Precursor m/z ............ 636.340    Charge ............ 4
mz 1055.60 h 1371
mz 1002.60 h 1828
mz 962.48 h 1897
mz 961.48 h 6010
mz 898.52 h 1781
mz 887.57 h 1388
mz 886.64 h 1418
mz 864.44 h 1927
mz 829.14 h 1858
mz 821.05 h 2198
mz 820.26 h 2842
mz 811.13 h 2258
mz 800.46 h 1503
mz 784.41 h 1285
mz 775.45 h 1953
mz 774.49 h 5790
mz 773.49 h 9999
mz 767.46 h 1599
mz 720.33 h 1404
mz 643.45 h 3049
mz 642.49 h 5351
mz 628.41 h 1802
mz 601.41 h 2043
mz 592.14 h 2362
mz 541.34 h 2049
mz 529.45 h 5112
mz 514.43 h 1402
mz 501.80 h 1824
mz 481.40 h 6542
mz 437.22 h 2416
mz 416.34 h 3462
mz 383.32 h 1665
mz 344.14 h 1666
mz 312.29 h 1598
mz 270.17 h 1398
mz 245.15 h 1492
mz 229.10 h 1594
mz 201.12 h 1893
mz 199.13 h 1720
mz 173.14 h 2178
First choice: SIVHPSYNSNTLNNDIMLIK(fo)LK
Posterior probability: 0.90
Modified residues: formylation on K20
Chemical formula: C112H184N30O35S
Bond coverage: 10 of 21
Protein match: Serine protease 1 (PRSS1, P00760)
Protein positions: 93-114
Species: Bos taurus
Residues whose order the peaks leave open: S1-I2, V3-H4, P5-S6, S9-D15, K20-K22
Peak assignments:
416.34  y3
529.45  y4
642.49  y5
773.49  y6
886.64  y7
961.48  y16++
201.12  b2
437.22  b4
784.41  b7
898.52  b8
829.14  b15++
173.14  a2
774.49  y6 isotope

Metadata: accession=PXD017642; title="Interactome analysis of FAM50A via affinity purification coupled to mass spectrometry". Sample origin: Homo sapiens. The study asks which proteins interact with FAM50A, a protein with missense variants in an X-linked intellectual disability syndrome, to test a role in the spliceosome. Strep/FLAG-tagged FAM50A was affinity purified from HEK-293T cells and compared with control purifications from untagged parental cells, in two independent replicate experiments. Sample conditions: strain: HEK-293T/17; material: cells, whole-cell extract; extract: streptavidin affinity purification, on-bead tryptic digest. The proteins were cleaved with trypsin. Fragment spectra were generated by HCD and measured on Orbitrap Fusion. Fragment tolerance: 0.5 m/z.